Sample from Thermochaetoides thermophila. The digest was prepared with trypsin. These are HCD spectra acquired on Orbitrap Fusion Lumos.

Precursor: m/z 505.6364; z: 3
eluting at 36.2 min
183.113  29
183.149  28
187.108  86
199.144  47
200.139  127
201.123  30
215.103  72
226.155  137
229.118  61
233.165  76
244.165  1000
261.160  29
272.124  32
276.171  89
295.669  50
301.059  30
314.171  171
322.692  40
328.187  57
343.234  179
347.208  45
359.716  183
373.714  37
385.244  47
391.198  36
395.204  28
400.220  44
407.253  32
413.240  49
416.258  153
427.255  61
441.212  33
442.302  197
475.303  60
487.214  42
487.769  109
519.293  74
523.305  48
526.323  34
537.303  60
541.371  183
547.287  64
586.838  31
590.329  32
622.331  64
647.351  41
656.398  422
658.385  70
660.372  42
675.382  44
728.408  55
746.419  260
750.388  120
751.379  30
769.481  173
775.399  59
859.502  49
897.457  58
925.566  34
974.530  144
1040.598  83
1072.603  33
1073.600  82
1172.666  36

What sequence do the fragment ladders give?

At charge 3+, a precursor m/z of 505.6364 gives a neutral mass of 1513.887 Da.

y-ion series, C-terminus onward, starting at 19.018 (water plus a proton):
y2 244.165: +225.147 = possibly K + P
y3 343.234: +99.069 = V
y4 442.302: +99.068 = V
y5 541.371: +99.069 = V
y6 656.398: +115.027 = D
y7 769.481: +113.083 = L/I
y? 925.566: +156.085 = possibly R, or G + V
y? 1040.598: +115.032 = tentatively D
The last y ion falls 474.30 short of MH+, which corresponds to a stretch that the mass alone does not identify

Reading the b ions from the N-terminus, with a proton (1.007) as the start:
b2 200.139: +199.132 = possibly A + K
b3 347.208: +147.069 = F
b4 475.303: +128.095 = K
b5 590.329: +115.026 = tentatively D
b6 647.351: +57.022 = G
b7 746.419: +99.068 = V
b8 859.502: +113.083 = L/I
b9 974.530: +115.028 = D
b10 1073.600: +99.070 = V
b11 1172.666: +99.066 = V
Step from the final b ion to the whole peptide (MH+ - H2O): 324.22 = a stretch that the mass alone does not identify

Partial sequence: <199.132>FK<115.026>GVLDVVV<225.147>. Any L could be I.

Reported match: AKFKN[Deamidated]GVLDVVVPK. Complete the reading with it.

AK accounts for the 199.132 gap (calc. 199.132).
N[Deamidated] accounts for the 115.026 gap (calc. 115.027).
PK accounts for the 225.147 gap (calc. 225.148).
Total: 1513.887 Da calculated, 1513.887 Da from the precursor.

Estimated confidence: very high
Interpreted peaks: 244.165 y2, 343.234 y3, 442.302 y4, 541.371 y5, 656.398 y6, 769.481 y7, 385.244 y7^2, 925.566 y9, 1040.598 y10, 658.385 y12^2, 200.139 b2, 347.208 b3, 475.303 b4, 590.329 b5, 295.669 b5^2, 647.351 b6, 746.419 b7, 373.714 b7^2, 859.502 b8, 974.530 b9, 487.769 b9^2, 1073.600 b10, 537.303 b10^2, 1172.666 b11, 586.838 b11^2, 226.155 y2-H2O, 183.113 b2-NH3, 728.408 b7-H2O, 187.108 int(DV-CO), 199.144 int(VV), 201.123 int(LD-CO), 215.103 int(DV), 229.118 int(LD), 272.124 int(N[Deamidated]GV), 276.171 int(KF), 314.171 int(DVV), 328.187 int(VLD), 391.198 int(FKN[Deamidated]), 400.220 int(KN[Deamidated]GV), 413.240 int(DVVV), 427.255 int(VLDV), 519.293 int(KFKN[Deamidated])